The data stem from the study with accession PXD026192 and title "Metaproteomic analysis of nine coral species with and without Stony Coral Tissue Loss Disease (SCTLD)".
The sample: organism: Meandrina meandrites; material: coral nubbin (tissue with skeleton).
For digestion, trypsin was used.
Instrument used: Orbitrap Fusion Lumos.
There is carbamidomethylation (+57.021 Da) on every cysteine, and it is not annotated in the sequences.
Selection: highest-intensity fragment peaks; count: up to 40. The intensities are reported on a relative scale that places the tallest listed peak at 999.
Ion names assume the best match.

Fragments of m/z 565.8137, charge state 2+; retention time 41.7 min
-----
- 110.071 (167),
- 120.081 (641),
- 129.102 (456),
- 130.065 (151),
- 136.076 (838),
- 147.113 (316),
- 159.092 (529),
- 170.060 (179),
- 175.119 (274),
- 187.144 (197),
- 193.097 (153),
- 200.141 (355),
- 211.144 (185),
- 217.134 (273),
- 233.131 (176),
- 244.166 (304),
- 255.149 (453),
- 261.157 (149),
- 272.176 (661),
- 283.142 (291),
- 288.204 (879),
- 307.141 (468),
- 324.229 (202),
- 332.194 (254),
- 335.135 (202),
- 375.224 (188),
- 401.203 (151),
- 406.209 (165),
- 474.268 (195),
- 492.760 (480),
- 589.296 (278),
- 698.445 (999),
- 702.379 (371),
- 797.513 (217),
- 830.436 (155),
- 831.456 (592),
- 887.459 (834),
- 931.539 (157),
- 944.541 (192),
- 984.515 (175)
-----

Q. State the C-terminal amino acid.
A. Lysine [K].

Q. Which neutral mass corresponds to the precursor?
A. 1129.613 Da, i.e. (m/z − 1.00728) × 2.

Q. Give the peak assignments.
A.
| m/z | ion |
|---|---|
| 147.113 | y1 |
| 261.157 | y2 |
| 332.194 | y3 |
| 831.456 | y8 |
| 944.541 | y9 |
| 984.515 | b9 |
| 129.102 | y1-H2O |
| 272.176 | a2 |
| 401.203 | int(LSEA) |
| 159.092 | W immonium |

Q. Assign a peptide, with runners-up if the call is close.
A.
  WLSEALVANK - 0.99

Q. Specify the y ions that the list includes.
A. y1, y2, y3, y8 and y9.

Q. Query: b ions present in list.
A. b9.

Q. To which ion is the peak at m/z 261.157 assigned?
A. m/z 261.157 is assigned as y2, that is, the last 2 residues (NK), charge 1+.

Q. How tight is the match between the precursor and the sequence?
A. theoretical_mz=565.8139; error=-0.3 ppm.